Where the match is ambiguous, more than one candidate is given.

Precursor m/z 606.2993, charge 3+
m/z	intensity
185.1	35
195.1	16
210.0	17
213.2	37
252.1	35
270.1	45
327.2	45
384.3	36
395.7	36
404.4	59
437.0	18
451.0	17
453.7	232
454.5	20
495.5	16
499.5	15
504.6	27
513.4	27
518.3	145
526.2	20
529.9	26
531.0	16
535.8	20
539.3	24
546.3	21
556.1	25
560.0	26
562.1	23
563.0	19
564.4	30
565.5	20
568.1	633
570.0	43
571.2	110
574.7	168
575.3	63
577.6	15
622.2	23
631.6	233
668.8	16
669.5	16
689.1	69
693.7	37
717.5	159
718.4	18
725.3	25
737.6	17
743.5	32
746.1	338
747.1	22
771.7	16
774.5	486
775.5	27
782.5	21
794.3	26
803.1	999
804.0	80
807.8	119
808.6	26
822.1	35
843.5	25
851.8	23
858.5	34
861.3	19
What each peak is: 518.3 (y8++) | 574.7 (y9++) | 631.6 (y10++) | 689.1 (y11++) | 717.5 (y12++) | 746.1 (y13++) | 774.5 (y14++) | 803.1 (y15++) | 568.1 (y16+++) | 213.2 (b2) | 270.1 (b3) | 327.2 (b4) | 384.3 (b5) | 782.5 (b9) | 822.1 (b16++) | 252.1 (b3-H2O) | 185.1 (a2) | 453.7 (y7++ or y11-H2O+++)
Sequence: DPGGGGDLIEVPTYRN[Deamidated]R [0.95]
Calculated mass: 1815.8751 Da
Error: +0.5 ppm
Cleavages seen: 10 of 16

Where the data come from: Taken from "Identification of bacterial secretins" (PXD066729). Sample details: organism: Microcoleus autumnalis (Phormidium autumnale); material: cell envelope. The proteins had been digested by trypsin. Run on LTQ Orbitrap Elite, fragmented with CID. MS2 resolution: low (0.5 m/z tolerance).